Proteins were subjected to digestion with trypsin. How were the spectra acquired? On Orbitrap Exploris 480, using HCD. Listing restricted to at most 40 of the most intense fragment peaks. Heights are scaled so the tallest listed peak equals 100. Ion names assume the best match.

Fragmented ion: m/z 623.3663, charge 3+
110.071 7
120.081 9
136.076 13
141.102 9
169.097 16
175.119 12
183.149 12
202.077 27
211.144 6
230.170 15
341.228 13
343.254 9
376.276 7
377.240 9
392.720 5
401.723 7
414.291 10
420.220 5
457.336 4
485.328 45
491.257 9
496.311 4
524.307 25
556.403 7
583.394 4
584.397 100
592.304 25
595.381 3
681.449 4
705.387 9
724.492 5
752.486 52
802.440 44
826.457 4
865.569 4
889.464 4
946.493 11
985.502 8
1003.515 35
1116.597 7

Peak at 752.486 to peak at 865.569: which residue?
The gap comes to 113.083. The residue that fits is leucine or isoleucine (L/I), residue mass 113.084.

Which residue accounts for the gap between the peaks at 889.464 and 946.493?
Between the peaks lies a gap of 57.029, matching glycine (G), for which the residue mass is 57.021.

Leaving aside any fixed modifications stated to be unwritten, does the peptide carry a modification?
Yes. Modification(s): a TMT 6/10/11-plex tag on the N-terminus.

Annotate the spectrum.
175.12,y1+
420.22,y4+
491.26,y5+
592.30,y6+
705.39,y7+
802.44,y8+
401.72,y8++
889.46,y9+
946.49,y10+
1003.52,y11+
1116.60,y12+
343.25,b1+
414.29,b2+
485.33,b3+
584.40,b4+
681.45,b5+
752.49,b6+
865.57,b7+
392.72,y8-H2O++
985.50,y11-H2O+
457.34,a3+
556.40,a4+
724.49,a6+
141.10,int PA-CO
169.10,int PA
183.15,int PL-CO
211.14,int PL
230.17,whole tag

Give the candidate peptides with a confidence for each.
1) (+229.16)-LAAVPALGGSPLTATGSR, almost certain

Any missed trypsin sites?
No missed cleavages.

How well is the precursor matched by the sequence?
A theoretical m/z of 623.3649 puts the error at +2.2 ppm.

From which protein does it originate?
Dihydrolipoyllysine-residue succinyltransferase component of 2-oxoglutarate dehydrogenase complex (odhB, A0AAD1DU83, Chryseobacterium indologenes), residues 162 to 179.

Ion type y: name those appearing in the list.
y1, y4, y5, y6, y7, y8, y9, y10, y11 and y12.